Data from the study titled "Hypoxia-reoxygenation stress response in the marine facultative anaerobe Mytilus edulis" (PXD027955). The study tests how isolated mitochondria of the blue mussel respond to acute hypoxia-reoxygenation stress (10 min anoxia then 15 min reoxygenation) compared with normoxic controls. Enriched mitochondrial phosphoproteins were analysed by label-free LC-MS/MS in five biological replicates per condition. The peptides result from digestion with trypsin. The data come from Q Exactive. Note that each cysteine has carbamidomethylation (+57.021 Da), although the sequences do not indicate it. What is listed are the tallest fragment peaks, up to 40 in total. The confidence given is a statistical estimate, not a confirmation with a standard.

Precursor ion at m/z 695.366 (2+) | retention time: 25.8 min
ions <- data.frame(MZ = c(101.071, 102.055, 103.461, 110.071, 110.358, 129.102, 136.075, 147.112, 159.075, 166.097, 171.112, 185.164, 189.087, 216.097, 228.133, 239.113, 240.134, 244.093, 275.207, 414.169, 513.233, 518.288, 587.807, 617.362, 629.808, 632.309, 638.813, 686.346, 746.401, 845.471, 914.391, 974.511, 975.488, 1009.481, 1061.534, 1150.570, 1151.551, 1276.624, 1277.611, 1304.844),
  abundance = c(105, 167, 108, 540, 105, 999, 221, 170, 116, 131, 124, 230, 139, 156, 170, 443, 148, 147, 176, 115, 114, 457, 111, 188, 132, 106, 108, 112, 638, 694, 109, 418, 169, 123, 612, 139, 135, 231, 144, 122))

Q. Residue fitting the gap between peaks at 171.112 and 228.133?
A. The gap amounts to 57.021; the matching residue is glycine (G) at residue mass 57.021.

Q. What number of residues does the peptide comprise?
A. Residue count: 13.

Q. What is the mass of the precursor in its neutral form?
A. 1388.717 Da, obtained as 2 × (m/z − 1.00728).

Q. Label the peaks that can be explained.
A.
147.112 → y1 +K
275.207 → y2 +K
518.288 → y4 +NE
617.362 → y5 +V
746.401 → y6 +E
845.471 → y7 +V
974.511 → y8 +E
1061.534 → y9 +S
1276.624 → y12 +GGT
638.813 → y12²⁺
171.112 → b2 +IG
228.133 → b3 +G
129.102 → y1-H2O
629.808 → y12-H2O²⁺
686.346 → prec-H2O²⁺
159.075 → internal GT
189.087 → internal TS
216.097 → internal GGT
244.093 → internal NE
102.055 → immonium E

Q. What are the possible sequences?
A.
1. IGGTSEVEVNEKK: very strong, 99%

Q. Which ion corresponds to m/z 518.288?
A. The ion observed at m/z 518.288 is y4. It represents the last 4 residues (NEKK), charge 1+.

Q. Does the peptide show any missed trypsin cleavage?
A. 1 in total, after K12.